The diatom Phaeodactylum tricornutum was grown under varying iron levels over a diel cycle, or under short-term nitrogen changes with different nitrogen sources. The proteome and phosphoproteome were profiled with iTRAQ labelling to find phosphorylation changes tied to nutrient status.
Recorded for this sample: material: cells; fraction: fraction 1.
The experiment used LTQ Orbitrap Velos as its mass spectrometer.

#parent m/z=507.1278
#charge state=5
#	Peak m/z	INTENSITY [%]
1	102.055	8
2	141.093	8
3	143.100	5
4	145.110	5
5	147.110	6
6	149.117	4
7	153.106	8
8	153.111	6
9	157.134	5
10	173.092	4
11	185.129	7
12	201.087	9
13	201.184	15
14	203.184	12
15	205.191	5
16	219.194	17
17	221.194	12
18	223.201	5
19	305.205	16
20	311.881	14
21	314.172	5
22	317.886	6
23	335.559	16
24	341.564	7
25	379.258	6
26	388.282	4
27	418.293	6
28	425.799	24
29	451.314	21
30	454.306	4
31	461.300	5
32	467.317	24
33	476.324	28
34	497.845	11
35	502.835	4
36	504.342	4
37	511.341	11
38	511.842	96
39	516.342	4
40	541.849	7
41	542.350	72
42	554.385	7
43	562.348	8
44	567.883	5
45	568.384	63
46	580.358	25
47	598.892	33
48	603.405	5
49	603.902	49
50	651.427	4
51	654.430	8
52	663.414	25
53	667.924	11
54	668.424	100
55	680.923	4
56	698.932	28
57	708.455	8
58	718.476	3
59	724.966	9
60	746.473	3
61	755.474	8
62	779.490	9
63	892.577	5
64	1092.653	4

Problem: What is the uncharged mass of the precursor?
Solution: 2530.603 Da; that is (m/z − 1.00728) times 5.

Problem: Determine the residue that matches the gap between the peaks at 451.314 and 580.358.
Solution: The gap equals 129.044 and corresponds to glutamate (E), which has a residue mass of 129.043.

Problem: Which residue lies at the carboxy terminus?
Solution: K, that is, lysine.

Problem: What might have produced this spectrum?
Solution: (+304.21)-LK(+304.21)TALAEIAK(+304.21)EK(+304.21), very high, 99%

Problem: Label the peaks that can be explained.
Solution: 102.055 [immonium E], 157.134 [internal AL-CO], 173.092 [internal TA], 185.129 [internal AL], 201.087 [internal AE], 314.172 [internal LAE], 418.293 [b1], 425.799 [b2 2+], 451.314 [y1], 467.317 [b3-H2O 2+], 476.324 [b3 2+], 502.835 [b4-H2O 2+], 504.342 [internal AK(+304.21)], 511.842 [b4 2+], 542.350 [y4 2+], 562.348 [y2-H2O], 568.384 [b5 2+], 580.358 [y2], 598.892 [y5 2+], 603.902 [b6 2+], 651.427 [b10 3+], 663.414 [y6 2+], 668.424 [b7 2+], 698.932 [y7 2+], 718.476 [internal K(+304.21)TAL], 724.966 [b8 2+], 746.473 [y8-H2O 2+], 755.474 [y8 2+]

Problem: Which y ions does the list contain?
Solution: y1, y2, y4, y5, y6, y7 and y8.

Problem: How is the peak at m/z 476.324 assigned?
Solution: mz=476.324; ion=b3 2+; description=the first 3 residues (LKT), charge 2+

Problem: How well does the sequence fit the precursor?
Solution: m/z (calc) = 507.1299; error = -4.2 ppm.